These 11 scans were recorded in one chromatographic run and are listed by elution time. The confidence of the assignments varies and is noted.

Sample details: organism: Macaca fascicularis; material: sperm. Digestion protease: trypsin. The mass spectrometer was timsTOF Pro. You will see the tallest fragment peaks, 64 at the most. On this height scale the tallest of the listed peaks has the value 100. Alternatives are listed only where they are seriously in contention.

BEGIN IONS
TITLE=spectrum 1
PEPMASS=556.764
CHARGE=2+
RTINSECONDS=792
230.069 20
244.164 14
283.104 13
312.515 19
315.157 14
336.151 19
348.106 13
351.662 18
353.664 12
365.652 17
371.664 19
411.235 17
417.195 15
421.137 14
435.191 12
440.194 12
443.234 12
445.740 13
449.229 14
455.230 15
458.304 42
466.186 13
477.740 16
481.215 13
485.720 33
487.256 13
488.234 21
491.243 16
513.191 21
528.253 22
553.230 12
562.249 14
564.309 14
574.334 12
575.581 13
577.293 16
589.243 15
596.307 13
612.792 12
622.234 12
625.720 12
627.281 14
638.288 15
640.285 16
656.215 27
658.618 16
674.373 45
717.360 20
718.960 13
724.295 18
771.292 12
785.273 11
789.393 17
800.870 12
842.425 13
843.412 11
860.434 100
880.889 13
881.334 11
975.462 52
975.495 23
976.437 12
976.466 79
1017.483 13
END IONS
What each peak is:
ion	m/z
y4	458.304
y6 +TD	674.373
y7 +N(deam)	789.393
y8 +A	860.434
y9 +D	975.462
y9++	488.234
y8-H2O	842.425
y8-NH3	843.412
b4-H2O	421.137
Best hit: HDAN(deam)TDLIGR
Assignment confidence: leaning, 75%
Also possible: something unlisted, doubtful, 25%

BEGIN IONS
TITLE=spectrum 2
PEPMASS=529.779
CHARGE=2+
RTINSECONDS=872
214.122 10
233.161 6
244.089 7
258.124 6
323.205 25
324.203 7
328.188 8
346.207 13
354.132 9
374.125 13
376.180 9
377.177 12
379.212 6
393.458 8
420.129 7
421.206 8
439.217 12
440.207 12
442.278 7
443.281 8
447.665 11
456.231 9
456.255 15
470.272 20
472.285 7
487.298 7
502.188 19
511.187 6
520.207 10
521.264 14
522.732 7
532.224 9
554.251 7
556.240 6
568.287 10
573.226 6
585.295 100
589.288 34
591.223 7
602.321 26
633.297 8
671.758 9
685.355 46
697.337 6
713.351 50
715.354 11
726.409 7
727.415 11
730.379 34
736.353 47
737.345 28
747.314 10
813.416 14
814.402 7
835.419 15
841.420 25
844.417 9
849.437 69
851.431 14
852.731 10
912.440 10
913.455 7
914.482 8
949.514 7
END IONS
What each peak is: nothing assigned
Best hit: unassigned

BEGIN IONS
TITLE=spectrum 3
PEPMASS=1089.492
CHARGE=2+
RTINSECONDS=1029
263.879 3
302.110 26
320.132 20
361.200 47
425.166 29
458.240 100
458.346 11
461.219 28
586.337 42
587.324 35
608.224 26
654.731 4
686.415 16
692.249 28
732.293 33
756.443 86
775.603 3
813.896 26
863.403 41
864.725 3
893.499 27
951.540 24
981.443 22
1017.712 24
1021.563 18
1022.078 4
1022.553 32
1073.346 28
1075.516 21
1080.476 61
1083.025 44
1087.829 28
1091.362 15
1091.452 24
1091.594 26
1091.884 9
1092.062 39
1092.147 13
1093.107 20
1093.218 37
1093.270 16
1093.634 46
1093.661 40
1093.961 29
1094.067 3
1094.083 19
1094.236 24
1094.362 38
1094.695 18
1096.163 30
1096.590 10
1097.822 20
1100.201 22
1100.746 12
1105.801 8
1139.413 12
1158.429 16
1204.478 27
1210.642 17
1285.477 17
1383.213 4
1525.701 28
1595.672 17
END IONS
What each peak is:
ion	m/z
y2 +WR	361.200
y3 +P	458.240
y4 +K	586.337
y6 +AV	756.443
y7 +H	893.499
y9 +AG	1021.563
y13	1525.701
y14++ +T	813.896
b3 +MST	320.132
b12	1285.477
b3-H2O	302.110
b10-H2O	1139.413
p-H2O++	1080.476
Best hit: MSTMTTTC(cam)QDAGHAVKPWR
Assignment confidence: leaning, 75%
Also possible: something unlisted, doubtful, 25%

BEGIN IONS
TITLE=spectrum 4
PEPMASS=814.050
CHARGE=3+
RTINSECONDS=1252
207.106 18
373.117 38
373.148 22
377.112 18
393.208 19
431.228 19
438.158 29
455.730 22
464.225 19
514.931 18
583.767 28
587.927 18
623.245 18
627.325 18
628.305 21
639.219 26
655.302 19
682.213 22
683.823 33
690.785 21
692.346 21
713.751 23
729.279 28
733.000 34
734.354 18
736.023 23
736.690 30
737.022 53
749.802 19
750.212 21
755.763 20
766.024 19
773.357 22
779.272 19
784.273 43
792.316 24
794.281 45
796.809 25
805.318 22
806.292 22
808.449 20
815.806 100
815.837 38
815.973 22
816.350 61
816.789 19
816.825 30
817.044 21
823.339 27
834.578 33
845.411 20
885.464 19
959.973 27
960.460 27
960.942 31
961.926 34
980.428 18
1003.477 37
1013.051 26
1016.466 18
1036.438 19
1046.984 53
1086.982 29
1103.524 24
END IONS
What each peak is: nothing assigned
Best hit: unassigned

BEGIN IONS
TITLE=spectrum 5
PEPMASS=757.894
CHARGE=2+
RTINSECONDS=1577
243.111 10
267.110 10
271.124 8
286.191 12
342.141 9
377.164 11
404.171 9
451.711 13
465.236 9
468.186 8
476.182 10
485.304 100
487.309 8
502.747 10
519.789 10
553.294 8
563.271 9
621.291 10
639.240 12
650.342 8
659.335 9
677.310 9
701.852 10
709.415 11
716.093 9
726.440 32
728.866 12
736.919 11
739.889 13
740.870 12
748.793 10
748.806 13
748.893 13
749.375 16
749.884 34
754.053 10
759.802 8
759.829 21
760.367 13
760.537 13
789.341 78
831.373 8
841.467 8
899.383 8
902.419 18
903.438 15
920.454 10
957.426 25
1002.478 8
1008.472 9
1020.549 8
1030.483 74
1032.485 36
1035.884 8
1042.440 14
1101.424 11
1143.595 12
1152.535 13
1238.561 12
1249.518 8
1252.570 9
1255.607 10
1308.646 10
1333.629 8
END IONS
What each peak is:
ion	m/z
y4	485.304
y6 +LQ	726.440
y7 +D	841.467
b6	789.341
b7 +L	902.419
b7++	451.711
b8 +Q	1030.483
b10 +PQ	1255.607
y6-NH3	709.415
b10-NH3	1238.561
p-H2O++	748.893
p-NH3++	749.375
Best hit: RW(diox)EVADLQPQLK
Assignment confidence: doubtful, 35%
Also possible: something unlisted, leaning, 65%

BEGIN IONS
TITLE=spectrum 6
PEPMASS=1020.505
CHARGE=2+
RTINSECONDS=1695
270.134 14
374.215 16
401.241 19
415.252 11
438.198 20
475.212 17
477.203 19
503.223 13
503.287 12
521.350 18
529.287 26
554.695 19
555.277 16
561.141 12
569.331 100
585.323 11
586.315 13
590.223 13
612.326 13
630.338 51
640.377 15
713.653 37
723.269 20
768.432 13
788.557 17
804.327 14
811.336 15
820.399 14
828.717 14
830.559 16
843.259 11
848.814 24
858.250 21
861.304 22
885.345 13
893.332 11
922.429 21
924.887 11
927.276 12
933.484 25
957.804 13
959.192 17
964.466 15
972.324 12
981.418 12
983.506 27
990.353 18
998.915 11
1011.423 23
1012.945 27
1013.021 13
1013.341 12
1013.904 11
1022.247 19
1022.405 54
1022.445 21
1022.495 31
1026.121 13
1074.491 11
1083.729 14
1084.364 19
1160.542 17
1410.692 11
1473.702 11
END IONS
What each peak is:
ion	m/z
y5	569.331
y6 +A	640.377
y7 +Q	768.432
y9 +SQ	983.506
y13	1410.692
y15++ +QT	820.399
y17++ +LI	933.484
b4	401.241
b5 +Q	529.287
b6 +T	630.338
b6-H2O	612.326
Best hit: SSLIQTPN(deam)QSSQQAPVTPR
Assignment confidence: tentative, 40%
Also possible: SSLIQTPNQ(deam)SSQQAPVTPR, doubtful, 10%; something unlisted, tentative, 50%

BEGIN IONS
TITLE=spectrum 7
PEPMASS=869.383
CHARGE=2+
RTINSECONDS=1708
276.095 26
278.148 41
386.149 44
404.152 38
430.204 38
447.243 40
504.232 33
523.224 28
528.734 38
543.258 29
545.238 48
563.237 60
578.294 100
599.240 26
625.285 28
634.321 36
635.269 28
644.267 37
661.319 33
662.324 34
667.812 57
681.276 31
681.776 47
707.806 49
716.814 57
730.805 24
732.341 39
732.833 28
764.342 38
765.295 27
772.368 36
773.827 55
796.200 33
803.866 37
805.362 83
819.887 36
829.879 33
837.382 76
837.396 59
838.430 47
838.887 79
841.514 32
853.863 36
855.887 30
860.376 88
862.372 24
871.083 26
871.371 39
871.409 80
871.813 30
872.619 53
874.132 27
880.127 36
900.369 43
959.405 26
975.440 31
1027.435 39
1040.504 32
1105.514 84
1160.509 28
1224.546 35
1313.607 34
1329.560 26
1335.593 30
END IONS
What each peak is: nothing assigned
Best hit: no peptide assigned

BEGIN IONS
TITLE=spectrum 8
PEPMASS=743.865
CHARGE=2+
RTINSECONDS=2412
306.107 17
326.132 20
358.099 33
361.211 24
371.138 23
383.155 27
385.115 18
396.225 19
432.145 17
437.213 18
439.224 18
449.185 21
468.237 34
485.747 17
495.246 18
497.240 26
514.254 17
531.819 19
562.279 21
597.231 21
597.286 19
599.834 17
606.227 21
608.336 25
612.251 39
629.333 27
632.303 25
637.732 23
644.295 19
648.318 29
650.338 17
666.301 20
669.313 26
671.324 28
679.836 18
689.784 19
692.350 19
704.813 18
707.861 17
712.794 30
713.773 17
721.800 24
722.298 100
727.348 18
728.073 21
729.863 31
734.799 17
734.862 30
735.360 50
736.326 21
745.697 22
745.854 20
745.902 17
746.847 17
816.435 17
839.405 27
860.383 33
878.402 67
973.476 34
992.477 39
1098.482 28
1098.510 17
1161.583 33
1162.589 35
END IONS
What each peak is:
ion	m/z
y6	648.318
y8 +ET	878.402
y11 +GII	1161.583
b3 +DN(-nh3)L	326.132
b4 +G	383.155
b8	839.405
b11 +SGD	1098.482
y8-H2O	860.383
y9-H2O	973.476
y12-NH3++	629.333
p-H2O++	734.862
p-H2O++ 13C	735.360
y11 13C	1162.589
Best hit: DN(-nh3)LGIIETSGDIEK
Assignment confidence: doubtful, 25%
Also possible: something unlisted, leaning, 75%

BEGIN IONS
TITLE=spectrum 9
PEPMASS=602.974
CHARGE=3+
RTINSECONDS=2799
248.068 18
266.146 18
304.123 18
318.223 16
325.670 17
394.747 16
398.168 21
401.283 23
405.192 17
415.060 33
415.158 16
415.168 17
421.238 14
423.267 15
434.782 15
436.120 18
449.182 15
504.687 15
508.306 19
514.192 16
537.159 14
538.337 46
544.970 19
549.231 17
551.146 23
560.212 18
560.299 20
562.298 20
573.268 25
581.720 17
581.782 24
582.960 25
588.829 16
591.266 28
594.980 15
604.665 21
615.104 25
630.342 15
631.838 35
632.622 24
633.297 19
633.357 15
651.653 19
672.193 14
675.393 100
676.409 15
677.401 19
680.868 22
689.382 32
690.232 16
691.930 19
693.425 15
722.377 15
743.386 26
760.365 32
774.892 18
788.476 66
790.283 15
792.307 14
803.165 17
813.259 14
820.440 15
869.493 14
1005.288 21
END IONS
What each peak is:
ion	m/z
y3 +LLR	401.283
y4 +H	538.337
y5 +H	675.393
y6 +L	788.476
y6++	394.747
y8++ +NL	508.306
y10++ +SC(cam)	631.838
b13++	760.365
b4-NH3	415.158
int(GYT(-h2o))	304.123
Best hit: QGYT(-h2o)LSC(cam)NLLHHLLR
Assignment confidence: leaning, 80%
Also possible: something unlisted, doubtful, 20%

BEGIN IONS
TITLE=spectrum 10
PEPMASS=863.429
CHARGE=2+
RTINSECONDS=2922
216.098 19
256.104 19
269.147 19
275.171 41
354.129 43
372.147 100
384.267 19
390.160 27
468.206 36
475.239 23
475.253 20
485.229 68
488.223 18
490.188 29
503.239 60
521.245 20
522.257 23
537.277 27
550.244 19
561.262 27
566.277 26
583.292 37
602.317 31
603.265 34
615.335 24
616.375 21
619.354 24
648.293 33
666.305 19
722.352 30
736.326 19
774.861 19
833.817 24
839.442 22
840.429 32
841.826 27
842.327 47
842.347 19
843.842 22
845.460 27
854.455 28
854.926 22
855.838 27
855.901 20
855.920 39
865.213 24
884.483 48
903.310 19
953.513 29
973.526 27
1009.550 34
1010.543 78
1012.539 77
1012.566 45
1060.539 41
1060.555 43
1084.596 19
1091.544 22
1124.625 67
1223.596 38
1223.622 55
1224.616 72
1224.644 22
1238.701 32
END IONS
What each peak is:
ion	m/z
y3 +AGK	275.171
y8	845.460
y9 +Q	973.526
y10 +S	1060.555
y11 +Y	1223.622
b2 +SQ	216.098
b4 +SS	390.160
b5 +I	503.239
b6 +Y	666.305
b4-H2O	372.147
b5-H2O	485.229
b6-H2O	648.293
p-NH3++	854.926
y11 13C	1224.616
Best hit: SQSSIYSQTENLIAGK
Assignment confidence: fairly confident, 90%
Also possible: -

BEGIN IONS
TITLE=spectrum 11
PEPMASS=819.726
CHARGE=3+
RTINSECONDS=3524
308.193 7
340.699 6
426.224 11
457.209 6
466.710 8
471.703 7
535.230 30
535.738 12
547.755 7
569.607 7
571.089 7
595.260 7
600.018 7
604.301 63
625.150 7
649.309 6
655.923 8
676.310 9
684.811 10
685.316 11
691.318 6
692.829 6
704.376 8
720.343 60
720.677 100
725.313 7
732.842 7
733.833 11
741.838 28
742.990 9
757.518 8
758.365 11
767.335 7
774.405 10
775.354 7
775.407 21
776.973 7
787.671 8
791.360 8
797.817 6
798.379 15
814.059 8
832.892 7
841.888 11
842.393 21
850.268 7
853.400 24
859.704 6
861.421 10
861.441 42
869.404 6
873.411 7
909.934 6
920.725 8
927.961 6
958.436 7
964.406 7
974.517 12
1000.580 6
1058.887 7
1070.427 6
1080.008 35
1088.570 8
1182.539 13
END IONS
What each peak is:
ion	m/z
y5	604.301
y7 +AV	774.405
y8 +S	861.441
y9 +I	974.517
y10 +N	1088.570
b10++	535.230
b11 +L	1182.539
b12++ +W	684.811
b13++ +N	741.838
b14++ +I	798.379
b15++ +S	841.888
b15-H2O++	832.892
b12++ 13C	685.316
y7 13C	775.407
b15++ 13C	842.393
Best hit: TGPFAEHSNQLWNISAVPSWSK isolated at M+1
Assignment confidence: fairly confident, 90%
Also possible: -